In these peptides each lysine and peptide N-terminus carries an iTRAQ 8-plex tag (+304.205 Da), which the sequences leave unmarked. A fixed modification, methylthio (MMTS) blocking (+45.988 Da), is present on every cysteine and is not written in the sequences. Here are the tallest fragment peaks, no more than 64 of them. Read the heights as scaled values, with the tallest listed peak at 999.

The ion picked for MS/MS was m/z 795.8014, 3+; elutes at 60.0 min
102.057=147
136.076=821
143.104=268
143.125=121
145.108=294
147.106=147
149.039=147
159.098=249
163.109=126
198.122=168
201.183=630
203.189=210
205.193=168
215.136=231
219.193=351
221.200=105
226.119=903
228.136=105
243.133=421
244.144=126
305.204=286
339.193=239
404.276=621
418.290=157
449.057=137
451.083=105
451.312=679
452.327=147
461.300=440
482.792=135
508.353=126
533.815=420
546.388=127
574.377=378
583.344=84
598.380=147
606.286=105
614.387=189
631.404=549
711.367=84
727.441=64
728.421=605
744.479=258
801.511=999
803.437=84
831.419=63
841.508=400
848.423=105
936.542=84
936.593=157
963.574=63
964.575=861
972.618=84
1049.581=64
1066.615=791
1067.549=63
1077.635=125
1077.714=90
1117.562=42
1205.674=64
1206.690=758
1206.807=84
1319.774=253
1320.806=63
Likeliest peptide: VGLGLGYLELPQINYK (confidence 0.99)
Modified residues: only the fixed ones
Formula: C98[13C]14H181N25[15N]2O29
Calculated mass: 2384.3929 Da
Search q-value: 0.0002
Source protein: Protein flightless-1 homolog (FLII, Q13045)
Position in protein: 731-746
Taxon: Homo sapiens
Precursor neutral mass: 2384.382 Da
Order not shown by the fragments: P11-Q12
Peak annotations: 451.312 y1+; 614.387 y2+; 728.421 y3+; 841.508 y4+; 1066.615 y6+; 533.815 y6++; 404.276 b1+; 461.300 b2+; 574.377 b3+; 631.404 b4+; 744.479 b5+; 801.511 b6+; 964.575 b7+; 1077.635 b8+; 1206.690 b9+; 1319.774 b10+; 1049.581 y6-NH3+; 546.388 a3+; 198.122 internal PQ-CO; 215.136 internal LE-CO; 226.119 internal PQ; 243.133 internal LE; 136.076 Imm-Y

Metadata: Species of origin: Homo sapiens. The sample: strain: Calu-3; material: cells. Digestion: trypsin. Note that the instrument was TripleTOF 5600.